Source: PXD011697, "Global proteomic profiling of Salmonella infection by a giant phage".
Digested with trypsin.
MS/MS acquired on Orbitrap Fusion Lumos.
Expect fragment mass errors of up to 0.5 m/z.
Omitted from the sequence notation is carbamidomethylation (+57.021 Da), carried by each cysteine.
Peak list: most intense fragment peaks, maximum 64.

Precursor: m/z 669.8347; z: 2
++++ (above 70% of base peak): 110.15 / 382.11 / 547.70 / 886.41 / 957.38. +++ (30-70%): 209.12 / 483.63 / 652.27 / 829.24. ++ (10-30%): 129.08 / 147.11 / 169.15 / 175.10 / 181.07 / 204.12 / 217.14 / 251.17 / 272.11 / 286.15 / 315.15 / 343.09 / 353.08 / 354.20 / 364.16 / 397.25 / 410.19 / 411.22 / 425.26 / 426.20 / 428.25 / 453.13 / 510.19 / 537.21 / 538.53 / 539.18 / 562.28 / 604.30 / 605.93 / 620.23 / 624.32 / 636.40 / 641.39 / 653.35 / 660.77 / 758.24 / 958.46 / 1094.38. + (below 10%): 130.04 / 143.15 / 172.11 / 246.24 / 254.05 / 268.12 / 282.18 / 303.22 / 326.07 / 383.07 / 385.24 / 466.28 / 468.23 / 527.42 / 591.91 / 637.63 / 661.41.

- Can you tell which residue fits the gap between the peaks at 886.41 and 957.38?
  They sit 70.97 apart, and that matches alanine (A) (residue mass 71.04).

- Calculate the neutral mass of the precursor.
  Take the m/z, subtract 1.00728, multiply what remains by 2, and you get 1337.655 Da.

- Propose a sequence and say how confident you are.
  MLHAGYEAYRK
How sure: 99%
Not ruled out: none close

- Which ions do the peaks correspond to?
  147.11 [y1] | 303.22 [y2] | 466.28 [y3] | 537.21 [y4] | 829.24 [y6] | 886.41 [y7] | 957.38 [y8] | 1094.38 [y9] | 547.70 [y9++] | 604.30 [y10++] | 382.11 [b3] | 453.13 [b4] | 510.19 [b5] | 129.08 [y1-H2O] | 364.16 [b3-H2O] | 217.14 [a2] | 660.77 [precursor-H2O++] | 110.15 [immonium H] | 383.07 [b3 isotope] | 958.46 [y8 isotope]

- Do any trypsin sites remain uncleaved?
  1 altogether: after R10.